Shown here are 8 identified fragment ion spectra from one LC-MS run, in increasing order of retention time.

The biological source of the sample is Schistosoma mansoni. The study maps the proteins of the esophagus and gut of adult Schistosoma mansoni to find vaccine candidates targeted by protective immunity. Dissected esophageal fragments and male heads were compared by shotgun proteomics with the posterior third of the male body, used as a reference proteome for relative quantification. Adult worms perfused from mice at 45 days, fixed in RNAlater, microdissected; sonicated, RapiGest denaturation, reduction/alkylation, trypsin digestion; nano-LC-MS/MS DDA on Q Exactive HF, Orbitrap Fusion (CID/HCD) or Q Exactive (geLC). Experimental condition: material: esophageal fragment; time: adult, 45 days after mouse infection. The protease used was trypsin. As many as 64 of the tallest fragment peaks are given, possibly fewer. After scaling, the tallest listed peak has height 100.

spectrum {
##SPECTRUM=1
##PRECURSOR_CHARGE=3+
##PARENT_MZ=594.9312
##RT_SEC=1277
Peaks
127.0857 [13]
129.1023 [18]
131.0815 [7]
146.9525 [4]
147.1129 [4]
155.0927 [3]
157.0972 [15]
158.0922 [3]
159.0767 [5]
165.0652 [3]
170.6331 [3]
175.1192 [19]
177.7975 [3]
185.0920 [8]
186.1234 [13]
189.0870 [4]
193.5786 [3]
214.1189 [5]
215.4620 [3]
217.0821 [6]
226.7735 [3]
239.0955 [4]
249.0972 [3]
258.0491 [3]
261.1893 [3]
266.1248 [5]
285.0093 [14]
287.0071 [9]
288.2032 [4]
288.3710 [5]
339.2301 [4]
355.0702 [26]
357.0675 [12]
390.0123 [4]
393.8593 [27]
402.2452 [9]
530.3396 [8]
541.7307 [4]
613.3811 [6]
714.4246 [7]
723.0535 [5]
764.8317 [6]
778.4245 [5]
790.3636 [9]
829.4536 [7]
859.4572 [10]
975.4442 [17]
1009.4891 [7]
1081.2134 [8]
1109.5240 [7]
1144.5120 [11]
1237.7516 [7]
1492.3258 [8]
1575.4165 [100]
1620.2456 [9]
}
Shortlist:
1. TGPSSEDTDDTM[+15.9949]KNLR (0.90)
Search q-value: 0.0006
Protein: Putative synapsin (A0A3Q0KL50)
Order not fixed by the main ion series: T1-G2, P3-D7, T8-D10, T11-M12
Explained peaks:
131.0815 → a2
158.0922 → y1-17
159.0767 → b2
175.1192 → y1
288.2032 → y2
402.2452 → y3
530.3396 → y4
613.3811 → y5-64
714.4246 → y6-64
778.4245 → y6
829.4536 → y7-64
1109.5240 → y9

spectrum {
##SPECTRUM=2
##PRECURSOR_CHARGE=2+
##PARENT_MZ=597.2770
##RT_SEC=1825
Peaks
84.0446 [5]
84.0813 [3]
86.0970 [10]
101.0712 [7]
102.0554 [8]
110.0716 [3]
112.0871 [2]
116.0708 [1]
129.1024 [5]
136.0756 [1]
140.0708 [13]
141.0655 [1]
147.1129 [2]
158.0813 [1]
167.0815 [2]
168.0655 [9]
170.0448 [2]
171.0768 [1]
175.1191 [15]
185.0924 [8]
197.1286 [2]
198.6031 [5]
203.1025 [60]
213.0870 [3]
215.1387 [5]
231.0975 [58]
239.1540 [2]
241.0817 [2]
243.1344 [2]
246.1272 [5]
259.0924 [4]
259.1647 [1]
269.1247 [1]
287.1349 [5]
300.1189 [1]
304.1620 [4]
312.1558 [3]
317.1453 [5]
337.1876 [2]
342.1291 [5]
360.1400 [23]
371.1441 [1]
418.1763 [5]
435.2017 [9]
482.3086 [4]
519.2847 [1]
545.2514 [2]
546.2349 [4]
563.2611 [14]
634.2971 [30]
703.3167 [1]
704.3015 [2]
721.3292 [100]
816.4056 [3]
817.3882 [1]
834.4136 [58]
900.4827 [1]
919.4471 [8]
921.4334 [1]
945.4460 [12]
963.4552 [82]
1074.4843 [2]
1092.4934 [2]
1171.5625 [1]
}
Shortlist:
1. TEELSAQMER (0.99)
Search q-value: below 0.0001
Protein: Putative endophilin B1 (A0A3Q0KS21)
Order not fixed by the main ion series: none
Explained peaks:
84.0446 → E-18 immonium
86.0970 → L/I immonium
101.0712 → Q immonium
102.0554 → E immonium
112.0871 → R-17 immonium
175.1191 → y1
203.1025 → a2
213.0870 → b2-18
215.1387 → internal-EL-28
231.0975 → b2
241.0817 → internal-EE-18
243.1344 → internal-EL
259.0924 → internal-EE
287.1349 → y2-17
304.1620 → y2
342.1291 → b3-18
360.1400 → b3
418.1763 → y3-17
435.2017 → y3
545.2514 → y4-18
546.2349 → y4-17
563.2611 → y4
634.2971 → y5
703.3167 → y6-18
704.3015 → y6-17
721.3292 → y6
816.4056 → y7-18
817.3882 → y7-17
834.4136 → y7
945.4460 → y8-18
963.4552 → y8
1074.4843 → y9-18
1092.4934 → y9

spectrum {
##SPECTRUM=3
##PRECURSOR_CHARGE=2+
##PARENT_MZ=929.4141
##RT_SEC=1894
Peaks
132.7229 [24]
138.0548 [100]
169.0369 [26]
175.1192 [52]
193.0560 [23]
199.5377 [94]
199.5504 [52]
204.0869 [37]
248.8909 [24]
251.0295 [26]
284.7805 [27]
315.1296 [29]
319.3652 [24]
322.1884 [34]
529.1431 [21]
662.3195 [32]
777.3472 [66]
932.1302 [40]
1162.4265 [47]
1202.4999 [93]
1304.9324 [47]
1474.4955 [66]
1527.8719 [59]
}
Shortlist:
1. LEDQAVQC[+57.0215]HDNPEFR (0.90)
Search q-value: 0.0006
Protein: HEAT repeat protein (G4LVD2)
Order not fixed by the main ion series: L1-V6, Q7-H9, N11-E13
Explained peaks:
175.1192 → y1
315.1296 → internal-DQA
322.1884 → y2
662.3195 → y5
777.3472 → y6
1202.4999 → y9

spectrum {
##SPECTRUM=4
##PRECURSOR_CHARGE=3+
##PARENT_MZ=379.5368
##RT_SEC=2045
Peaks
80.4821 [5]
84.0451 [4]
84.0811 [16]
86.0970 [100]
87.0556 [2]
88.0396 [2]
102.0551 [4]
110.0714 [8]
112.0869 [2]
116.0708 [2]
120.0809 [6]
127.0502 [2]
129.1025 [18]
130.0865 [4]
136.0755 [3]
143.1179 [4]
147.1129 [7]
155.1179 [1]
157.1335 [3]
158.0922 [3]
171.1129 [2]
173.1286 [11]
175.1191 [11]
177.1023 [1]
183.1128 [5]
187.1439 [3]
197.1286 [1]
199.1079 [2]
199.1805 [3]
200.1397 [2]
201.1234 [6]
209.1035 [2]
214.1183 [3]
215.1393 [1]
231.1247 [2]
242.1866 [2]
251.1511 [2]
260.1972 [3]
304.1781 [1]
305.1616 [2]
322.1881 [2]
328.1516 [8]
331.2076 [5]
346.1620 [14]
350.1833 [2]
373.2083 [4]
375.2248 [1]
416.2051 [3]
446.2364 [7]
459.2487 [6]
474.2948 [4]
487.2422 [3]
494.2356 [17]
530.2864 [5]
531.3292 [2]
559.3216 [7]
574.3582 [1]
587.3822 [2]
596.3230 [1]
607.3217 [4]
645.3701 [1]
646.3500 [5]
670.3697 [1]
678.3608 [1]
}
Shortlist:
1. AHHLAIDGFR (0.99)
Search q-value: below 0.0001
Protein: Titin (A0A5K4F423)
Order not fixed by the main ion series: A1-H2, D7-G8
Explained peaks:
86.0970 → L/I immonium
88.0396 → D immonium
110.0714 → H immonium
112.0869 → R-17 immonium
120.0809 → F immonium
158.0922 → y1-17
175.1191 → y1
209.1035 → b2
251.1511 → internal-HL
304.1781 → y2-18
305.1616 → y2-17
322.1881 → y2
328.1516 → b3-18
346.1620 → b3
459.2487 → b4
494.2356 → y4
530.2864 → b5
607.3217 → y5
678.3608 → y6

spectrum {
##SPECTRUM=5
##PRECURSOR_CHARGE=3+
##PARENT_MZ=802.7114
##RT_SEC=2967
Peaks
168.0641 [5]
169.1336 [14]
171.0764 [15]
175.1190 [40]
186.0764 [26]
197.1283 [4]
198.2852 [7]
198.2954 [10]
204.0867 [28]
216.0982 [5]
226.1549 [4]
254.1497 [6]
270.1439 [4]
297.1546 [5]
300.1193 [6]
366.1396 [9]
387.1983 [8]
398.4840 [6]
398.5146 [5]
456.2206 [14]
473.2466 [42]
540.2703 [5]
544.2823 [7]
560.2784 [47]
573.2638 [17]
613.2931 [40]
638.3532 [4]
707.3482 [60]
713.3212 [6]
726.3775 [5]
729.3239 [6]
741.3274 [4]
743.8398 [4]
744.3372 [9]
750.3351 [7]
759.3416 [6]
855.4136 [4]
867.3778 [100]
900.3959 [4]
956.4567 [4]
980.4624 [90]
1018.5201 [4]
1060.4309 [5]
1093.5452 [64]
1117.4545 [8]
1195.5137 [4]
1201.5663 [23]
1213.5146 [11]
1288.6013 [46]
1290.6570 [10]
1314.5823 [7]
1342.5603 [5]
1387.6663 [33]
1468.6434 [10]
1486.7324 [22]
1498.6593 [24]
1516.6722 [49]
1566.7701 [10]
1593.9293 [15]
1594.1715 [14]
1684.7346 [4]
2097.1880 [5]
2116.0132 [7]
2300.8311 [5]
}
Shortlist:
1. NSKNEPTEC[+57.0215]GPVLLC[+57.0215]FSPSNR (0.99)
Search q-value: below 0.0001
Protein: TIR domain-containing protein (A0A5K4F3K7)
Order not fixed by the main ion series: N1-E5, P6-C9, P11-V12, P18-N20
Explained peaks:
169.1336 → internal-PV-28
175.1190 → y1
197.1283 → internal-PV
254.1497 → internal-GPV
456.2206 → y4-17
473.2466 → y4
560.2784 → y5
573.2638 → b5
707.3482 → y6
867.3778 → y7
980.4624 → y8
1060.4309 → b9
1093.5452 → y9
1117.4545 → b10

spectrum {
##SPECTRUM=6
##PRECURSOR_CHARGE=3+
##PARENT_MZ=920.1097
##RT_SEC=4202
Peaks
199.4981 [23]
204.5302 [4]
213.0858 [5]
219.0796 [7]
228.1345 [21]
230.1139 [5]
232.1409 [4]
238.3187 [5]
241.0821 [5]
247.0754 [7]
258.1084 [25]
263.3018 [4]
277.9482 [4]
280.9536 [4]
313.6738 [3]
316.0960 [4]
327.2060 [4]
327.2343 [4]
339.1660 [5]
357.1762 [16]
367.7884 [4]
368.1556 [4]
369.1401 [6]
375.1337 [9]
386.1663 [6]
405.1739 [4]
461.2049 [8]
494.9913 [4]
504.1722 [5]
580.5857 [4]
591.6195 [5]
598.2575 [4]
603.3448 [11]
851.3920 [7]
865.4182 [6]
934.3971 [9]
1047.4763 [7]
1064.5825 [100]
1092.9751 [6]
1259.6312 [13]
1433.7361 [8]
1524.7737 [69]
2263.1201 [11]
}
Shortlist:
1. DMQEQVVQEFPFTDPNHISVLER (0.90)
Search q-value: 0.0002
Protein: Vigilin (A0A5K4FAU6)
Order not fixed by the main ion series: D1-M2, Q5-F10, P11-D14, P15-I18, S19-R23
Explained peaks:
213.0858 → internal-DP
219.0796 → a2
228.1345 → internal-QV
230.1139 → internal-QE-28
247.0754 → b2
258.1084 → internal-QE
339.1660 → internal-EQV-18
357.1762 → internal-EQV
368.1556 → internal-QEQ-18
375.1337 → b3
386.1663 → internal-QEQ
405.1739 → internal-QEF
461.2049 → internal-PFTD
504.1722 → b4
603.3448 → y5
1064.5825 → y9
1524.7737 → y13

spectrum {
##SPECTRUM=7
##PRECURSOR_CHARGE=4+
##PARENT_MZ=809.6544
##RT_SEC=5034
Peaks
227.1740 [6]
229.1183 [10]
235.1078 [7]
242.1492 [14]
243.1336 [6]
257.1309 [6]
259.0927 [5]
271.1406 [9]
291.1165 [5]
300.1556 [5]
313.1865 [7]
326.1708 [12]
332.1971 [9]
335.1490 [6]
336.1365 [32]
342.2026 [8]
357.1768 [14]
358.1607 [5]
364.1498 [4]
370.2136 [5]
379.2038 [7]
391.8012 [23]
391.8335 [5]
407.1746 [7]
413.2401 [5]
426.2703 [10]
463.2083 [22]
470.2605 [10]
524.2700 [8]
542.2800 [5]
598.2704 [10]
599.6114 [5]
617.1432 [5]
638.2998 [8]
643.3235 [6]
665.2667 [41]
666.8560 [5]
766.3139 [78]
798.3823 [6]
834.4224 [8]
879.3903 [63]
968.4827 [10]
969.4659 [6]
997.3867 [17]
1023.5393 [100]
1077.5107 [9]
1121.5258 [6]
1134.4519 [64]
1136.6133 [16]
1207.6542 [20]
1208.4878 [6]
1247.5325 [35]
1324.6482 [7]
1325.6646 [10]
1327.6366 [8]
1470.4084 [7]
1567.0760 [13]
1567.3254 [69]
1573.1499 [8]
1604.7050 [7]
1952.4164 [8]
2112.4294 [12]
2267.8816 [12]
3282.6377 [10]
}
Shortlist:
1. KPVTPLEEEIAQAIIDLQIHDDWSDTMK (0.90)
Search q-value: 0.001
Protein: 40S ribosomal protein S7 (G4VDK2)
Order not fixed by the main ion series: K1-T4, P5-E9, Q12-Q18, D21-D25, T26-K28
Explained peaks:
271.1406 → internal-AQA
313.1865 → internal-IAQ
342.2026 → internal-IID
357.1768 → internal-DLQ
379.2038 → y3
413.2401 → internal-AIID
426.2703 → b4
470.2605 → internal-IDLQ
598.2704 → internal-PLEEE
997.3867 → y8
1023.5393 → b9
1134.4519 → y9
1136.6133 → b10
1207.6542 → b11
1247.5325 → y10

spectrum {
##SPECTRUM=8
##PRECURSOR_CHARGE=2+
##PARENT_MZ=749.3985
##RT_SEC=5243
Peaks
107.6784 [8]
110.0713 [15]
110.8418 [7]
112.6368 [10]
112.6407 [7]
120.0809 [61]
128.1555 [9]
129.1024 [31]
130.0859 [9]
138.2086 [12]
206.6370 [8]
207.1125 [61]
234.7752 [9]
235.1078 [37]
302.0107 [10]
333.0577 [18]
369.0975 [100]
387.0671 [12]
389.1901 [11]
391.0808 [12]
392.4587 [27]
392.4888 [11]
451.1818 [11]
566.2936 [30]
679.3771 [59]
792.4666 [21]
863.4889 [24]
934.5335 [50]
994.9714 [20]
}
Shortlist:
1. SFTDLAAILSNAFK (0.99)
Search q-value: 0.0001
Order not fixed by the main ion series: S1-F2, T3-D4, S10-K14
Explained peaks:
120.0809 → F immonium
129.1024 → y1-18
130.0859 → y1-17
207.1125 → a2
235.1078 → b2
451.1818 → b4
566.2936 → y5
679.3771 → y6
792.4666 → y7
934.5335 → y9